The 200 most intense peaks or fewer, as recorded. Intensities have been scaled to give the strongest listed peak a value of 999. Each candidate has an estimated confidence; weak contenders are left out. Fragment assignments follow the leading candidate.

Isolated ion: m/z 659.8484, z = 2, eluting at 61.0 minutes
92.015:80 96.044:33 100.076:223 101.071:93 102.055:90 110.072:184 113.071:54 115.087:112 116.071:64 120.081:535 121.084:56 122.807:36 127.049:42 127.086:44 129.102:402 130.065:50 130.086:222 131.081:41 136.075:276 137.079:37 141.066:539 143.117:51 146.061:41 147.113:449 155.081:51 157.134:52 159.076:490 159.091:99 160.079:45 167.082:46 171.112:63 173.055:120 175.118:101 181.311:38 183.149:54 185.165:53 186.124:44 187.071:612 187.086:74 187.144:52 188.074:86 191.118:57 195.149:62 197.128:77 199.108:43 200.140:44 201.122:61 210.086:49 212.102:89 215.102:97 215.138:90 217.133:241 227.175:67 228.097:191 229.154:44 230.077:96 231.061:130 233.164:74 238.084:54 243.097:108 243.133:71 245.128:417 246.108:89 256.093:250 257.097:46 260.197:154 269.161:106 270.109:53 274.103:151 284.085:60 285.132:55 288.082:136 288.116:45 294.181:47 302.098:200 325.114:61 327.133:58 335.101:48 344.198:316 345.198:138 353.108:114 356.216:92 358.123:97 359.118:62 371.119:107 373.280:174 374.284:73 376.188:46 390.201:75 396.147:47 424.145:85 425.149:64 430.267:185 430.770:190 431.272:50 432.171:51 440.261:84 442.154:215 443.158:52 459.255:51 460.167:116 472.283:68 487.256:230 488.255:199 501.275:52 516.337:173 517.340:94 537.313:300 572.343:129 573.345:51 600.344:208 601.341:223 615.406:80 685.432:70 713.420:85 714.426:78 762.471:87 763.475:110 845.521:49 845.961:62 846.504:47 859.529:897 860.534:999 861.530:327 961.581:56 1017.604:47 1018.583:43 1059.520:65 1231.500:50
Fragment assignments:
120.081  F immonium
121.084  F immonium M+1
129.102  y1-H2O+
130.086  y1-NH3+
147.113  y1+
159.076  a2+
160.079  a2+ M+1
187.071  b2+
188.074  b2+ M+1
260.197  y2+
274.103  a3+
284.085  b3-H2O+
288.082  int DDG
302.098  b3+
344.198  int PFV
345.198  int PFV M+1
356.216  int VE(+14.02)L
359.118  b4+
373.280  y3+
374.284  y3+ M+1
390.201  int FVE(+14.02)
430.267  y7++
430.770  y7++ M+1
431.272  y7++ M+2
432.171  a5+
442.154  b5-H2O+
443.158  b5-H2O+ M+1
460.167  b5+
487.256  int PFVE(+14.02)
516.337  y4+
517.340  y4+ M+1
615.406  y5+
713.420  int PFVE(+14.02)LL
714.426  int PFVE(+14.02)LL M+1
762.471  y6+
859.529  y7+
1017.604  y9+
Hits:
1) ADDGTPFVE(+14.02)LLK: fairly high
Mods: methylation on E9; Bond coverage: 10 of 11; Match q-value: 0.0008; Neutral mass: 1317.682 Da

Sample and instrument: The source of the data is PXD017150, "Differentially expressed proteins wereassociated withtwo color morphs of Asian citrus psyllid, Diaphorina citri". Sample organism: Diaphorina citri. Digestion protease: trypsin. What were the spectra measured on? Q Exactive.